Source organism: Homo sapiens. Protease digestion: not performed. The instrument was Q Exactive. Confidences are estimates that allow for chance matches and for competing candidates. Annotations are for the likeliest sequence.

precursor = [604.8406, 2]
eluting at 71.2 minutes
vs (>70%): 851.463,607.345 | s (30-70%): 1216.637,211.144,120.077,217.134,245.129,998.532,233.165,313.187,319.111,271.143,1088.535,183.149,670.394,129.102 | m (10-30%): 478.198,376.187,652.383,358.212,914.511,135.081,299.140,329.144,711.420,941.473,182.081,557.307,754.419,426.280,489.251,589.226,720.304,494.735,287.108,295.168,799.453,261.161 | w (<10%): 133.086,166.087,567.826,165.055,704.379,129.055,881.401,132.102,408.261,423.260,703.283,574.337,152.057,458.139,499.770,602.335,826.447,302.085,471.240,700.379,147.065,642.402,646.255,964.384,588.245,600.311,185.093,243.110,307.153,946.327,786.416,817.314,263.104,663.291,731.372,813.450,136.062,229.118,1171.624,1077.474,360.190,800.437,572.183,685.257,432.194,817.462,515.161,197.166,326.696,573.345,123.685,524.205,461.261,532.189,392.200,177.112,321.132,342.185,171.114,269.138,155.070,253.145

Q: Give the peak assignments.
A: 182.081 -> y_1+, 183.149 -> a_2+, 211.144 -> b_2+, 295.168 -> y_2+, 313.187 -> int PSK, 358.212 -> b_3+, 423.260 -> y_3+, 489.251 -> int PFPF, 499.770 -> y_8++, 557.307 -> int PFPSK, 574.337 -> a_5+, 602.335 -> b_5+, 607.345 -> y_5+, 670.394 -> int PFPSKL, 754.419 -> y_6+, 786.416 -> b_7+, 851.463 -> y_7+, 914.511 -> b_8+, 998.532 -> y_8+

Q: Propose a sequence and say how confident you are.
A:
1. LPFPFPSKLY [0.99]

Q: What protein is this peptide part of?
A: Integrator complex subunit 14 (INTS14, Q96SY0), residues 144 to 153.

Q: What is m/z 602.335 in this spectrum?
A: m/z 602.335 is assigned as b_5+, that is, the first 5 residues (LPFPF), charge 1+.